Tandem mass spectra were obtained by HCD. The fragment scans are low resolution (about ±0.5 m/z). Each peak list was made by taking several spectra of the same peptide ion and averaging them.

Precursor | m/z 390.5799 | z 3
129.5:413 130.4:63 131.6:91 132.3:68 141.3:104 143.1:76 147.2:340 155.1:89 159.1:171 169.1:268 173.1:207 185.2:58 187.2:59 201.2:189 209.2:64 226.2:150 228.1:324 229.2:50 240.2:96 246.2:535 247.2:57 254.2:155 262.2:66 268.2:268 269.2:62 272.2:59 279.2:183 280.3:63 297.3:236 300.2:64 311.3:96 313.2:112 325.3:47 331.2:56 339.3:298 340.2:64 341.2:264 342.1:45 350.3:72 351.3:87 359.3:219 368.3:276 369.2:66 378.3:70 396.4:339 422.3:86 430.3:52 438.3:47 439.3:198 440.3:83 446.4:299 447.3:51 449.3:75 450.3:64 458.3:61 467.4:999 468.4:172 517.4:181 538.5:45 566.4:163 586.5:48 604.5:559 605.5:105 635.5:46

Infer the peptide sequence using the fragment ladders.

The neutral mass calculated from the precursor m/z 390.5799 and charge 3+ is 1168.718 Da.

y series, C-terminal end first, starting from the mass of water plus a proton (19.018):
y1 147.2: +128.2 = K/Q
y2 246.2: +99.0 = V
y3 359.3: +113.1 = L/I
y4 446.4: +87.1 = S
y5 517.4: +71.0 = A
y6 604.5: +87.1 = S
Spacing between the final y ion and MH+: 565.2 = residues left unassigned

The b series is read from the N-terminus and starts from a proton (1.007):
b2 226.2: +225.2 = tentatively K/Q + P, order unknown
b3 297.3: +71.1 = A
b4 396.4: +99.1 = V
b5 467.4: +71.0 = A
b6 566.4: +99.0 = V

Together the steps give <225.2>AVAVSASLV(K/Q), with each open stretch written as its mass. Read L as L or I.

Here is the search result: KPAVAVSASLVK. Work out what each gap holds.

225.2 = KP (calculated 225.148)
Total: 1168.718 Da calculated, 1168.718 Da from the precursor.

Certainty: 0.99
Fragment matches: {"467.4": "b5", "604.5": "y6", "246.2": "y2", "147.2": "y1", "396.4": "b4", "228.1": "y2-H2O", "446.4": "y4", "368.3": "a4", "297.3": "b3", "359.3": "y3", "439.3": "a5", "279.2": "b3-H2O", "517.4": "y5", "468.4": "b5+i", "566.4": "b6", "226.2": "b2", "605.5": "y6+i", "449.3": "b5-H2O", "378.3": "b4-H2O", "209.2": "b2-NH3", "447.3": "y4+i", "586.5": "y6-H2O", "635.5": "b7-H2O"}